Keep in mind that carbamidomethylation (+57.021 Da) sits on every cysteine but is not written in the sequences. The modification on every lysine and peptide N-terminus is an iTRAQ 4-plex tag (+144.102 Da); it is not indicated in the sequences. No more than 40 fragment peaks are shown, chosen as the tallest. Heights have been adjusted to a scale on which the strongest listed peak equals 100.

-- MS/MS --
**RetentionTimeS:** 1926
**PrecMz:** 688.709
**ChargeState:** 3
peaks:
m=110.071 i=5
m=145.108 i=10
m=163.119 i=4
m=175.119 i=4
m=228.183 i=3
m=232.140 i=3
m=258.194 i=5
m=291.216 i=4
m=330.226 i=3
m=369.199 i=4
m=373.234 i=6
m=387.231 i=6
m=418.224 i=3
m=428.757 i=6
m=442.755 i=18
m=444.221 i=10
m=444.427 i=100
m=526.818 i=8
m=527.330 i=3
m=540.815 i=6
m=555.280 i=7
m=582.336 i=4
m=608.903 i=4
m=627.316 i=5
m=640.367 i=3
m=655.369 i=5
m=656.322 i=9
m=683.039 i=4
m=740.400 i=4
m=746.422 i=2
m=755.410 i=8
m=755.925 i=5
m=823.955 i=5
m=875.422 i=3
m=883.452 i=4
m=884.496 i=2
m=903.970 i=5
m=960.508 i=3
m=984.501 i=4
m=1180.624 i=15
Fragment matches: 175.119 is y1; 232.140 is y2; 369.199 is y3; 656.322 is y5; 883.452 is y7; 984.501 is y8; 1180.624 is y10; 823.955 is y13^2+; 903.970 is y14^2+; 258.194 is b1; 418.224 is b2; 555.280 is b3; 884.496 is b5; 442.755 is b5^2+; 540.815 is b7^2+; 655.369 is b9^2+; 582.336 is b8-H2O^2+; 746.422 is b11-H2O^2+; 683.039 is precursor-NH3^3+; 627.316 is internal-CHGK; 110.071 is immonium H; 145.108 is whole tag
Assignment: ICHGKPVTQVTWHGR (99%)
Modified residues: only the fixed ones | Theoretical neutral mass: 2063.1091 Da | Cleavages seen: 11 of 14 | Source protein: Ribosome biogenesis protein BOP1 (BOP1, Q14137)

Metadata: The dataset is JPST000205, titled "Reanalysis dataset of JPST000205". In terms of species, the sample is from Homo sapiens. Conditions of this sample: strain: HCT116; material: cells; health: colorectal cancer; itraq mix: metastatic clone (116, 117) vs non-metastatic parent clone (114, 115). For digestion, trypsin was used. Acquisition was done on LTQ Orbitrap Velos.